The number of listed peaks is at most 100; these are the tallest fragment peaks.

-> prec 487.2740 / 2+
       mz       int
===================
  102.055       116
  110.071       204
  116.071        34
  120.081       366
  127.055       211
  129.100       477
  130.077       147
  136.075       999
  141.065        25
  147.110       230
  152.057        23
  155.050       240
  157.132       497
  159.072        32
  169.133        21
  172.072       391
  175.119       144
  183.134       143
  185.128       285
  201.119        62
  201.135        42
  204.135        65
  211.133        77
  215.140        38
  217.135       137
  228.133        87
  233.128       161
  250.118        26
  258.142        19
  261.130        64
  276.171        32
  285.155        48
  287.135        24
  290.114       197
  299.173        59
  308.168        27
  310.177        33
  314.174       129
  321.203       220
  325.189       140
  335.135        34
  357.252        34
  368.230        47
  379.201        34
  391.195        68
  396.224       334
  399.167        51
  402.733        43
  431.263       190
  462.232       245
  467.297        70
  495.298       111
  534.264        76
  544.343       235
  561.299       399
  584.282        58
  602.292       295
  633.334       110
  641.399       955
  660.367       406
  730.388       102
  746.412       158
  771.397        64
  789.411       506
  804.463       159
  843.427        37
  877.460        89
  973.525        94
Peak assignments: {"175.119": "y(1) +R", "391.195": "y(3) +SE", "462.232": "y(4) +A", "561.299": "y(5) +V", "660.367": "y(6) +V", "789.411": "y(7) +E", "185.128": "b(2) +AL", "314.174": "b(3) +E", "287.135": "y(2)-NH3", "771.397": "y(7)-H2O", "157.132": "a(2)", "102.055": "immonium E"}
Assignment: ALEVVASER 0.90
Chemical formula: C41H72N12O15
Monoisotopic mass: 972.5240 Da
Precursor error: +9.7 ppm
Share of listed intensity explained: 26%
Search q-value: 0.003
Residues whose order the peaks leave open: A1-L2, S7-E8

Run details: The sample was digested using trypsin.